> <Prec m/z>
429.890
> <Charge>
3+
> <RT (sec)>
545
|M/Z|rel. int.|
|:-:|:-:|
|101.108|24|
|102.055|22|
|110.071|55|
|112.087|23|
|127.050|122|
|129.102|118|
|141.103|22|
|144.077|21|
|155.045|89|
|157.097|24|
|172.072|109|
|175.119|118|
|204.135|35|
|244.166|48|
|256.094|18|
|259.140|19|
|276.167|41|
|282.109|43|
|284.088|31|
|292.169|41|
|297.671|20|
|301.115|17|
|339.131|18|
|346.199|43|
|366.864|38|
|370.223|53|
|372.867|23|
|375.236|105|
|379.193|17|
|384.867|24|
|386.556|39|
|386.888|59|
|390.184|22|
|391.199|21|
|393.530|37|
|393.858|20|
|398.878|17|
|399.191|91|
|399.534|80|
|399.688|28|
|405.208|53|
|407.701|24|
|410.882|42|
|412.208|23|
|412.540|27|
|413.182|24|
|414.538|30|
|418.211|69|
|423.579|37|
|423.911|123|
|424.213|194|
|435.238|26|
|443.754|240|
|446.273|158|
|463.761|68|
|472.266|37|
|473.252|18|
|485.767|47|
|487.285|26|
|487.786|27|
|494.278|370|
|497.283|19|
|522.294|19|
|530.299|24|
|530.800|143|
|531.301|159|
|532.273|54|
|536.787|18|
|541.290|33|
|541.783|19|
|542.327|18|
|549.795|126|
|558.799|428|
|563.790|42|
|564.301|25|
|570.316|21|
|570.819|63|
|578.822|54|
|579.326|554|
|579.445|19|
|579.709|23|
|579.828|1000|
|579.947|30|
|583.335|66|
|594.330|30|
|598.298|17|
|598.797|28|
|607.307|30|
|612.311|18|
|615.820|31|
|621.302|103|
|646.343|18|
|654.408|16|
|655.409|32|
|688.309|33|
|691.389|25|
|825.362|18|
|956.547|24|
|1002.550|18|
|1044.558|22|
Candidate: GNETFRHAVTR - secure, 99%
Formula: C54H86N20O17; Backbone bonds with an ion: 10 of 10; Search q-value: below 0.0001; From protein: Beta-ketoacyl-[acyl-carrier-protein] synthase III (fabH, B2UPJ0); Position in protein: 231-241; Observed mass: 1286.648 Da; Residues whose order the peaks leave open: none
Marked peaks: 102.055 (imm. E); 110.071 (imm. H); 112.087 (imm. R-NH3); 144.077 (a2); 155.045 (b2-NH3); 172.072 (b2); 175.119 (y1); 259.140 (y2-NH3); 276.167 (y2); 284.088 (b3-NH3); 292.169 (y5²⁺); 301.115 (b3); 370.223 (y6²⁺); 372.867 (y9³⁺); 375.236 (y3); 410.882 (y10³⁺); 413.182 (b7-NH3²⁺); 424.213 (parent-NH3³⁺); 435.238 (y7-NH3²⁺); 443.754 (y7²⁺); 446.273 (y4); 485.767 (y8-NH3²⁺); 494.278 (y8²⁺); 549.795 (y9-H2O²⁺); 558.799 (y9²⁺); 583.335 (y5); 607.307 (y10-NH3²⁺); 615.820 (y10²⁺); 688.309 (b6-NH3); 825.362 (b7-NH3)

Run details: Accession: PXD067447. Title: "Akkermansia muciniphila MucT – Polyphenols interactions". Sample origin: Akkermansia muciniphila ATCC BAA-835. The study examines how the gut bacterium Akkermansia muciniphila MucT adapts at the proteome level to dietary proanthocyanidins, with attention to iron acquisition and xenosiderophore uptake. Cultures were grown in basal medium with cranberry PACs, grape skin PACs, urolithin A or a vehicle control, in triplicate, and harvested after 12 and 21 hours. Sample conditions: strain: MucT (ATCC BAA-835); material: cells; medium: basal medium; treatment: vehicle control; time: 21 h. Proteolysis: trypsin. The peptide ions were fragmented by HCD; the mass spectrometer was Orbitrap Exploris 480.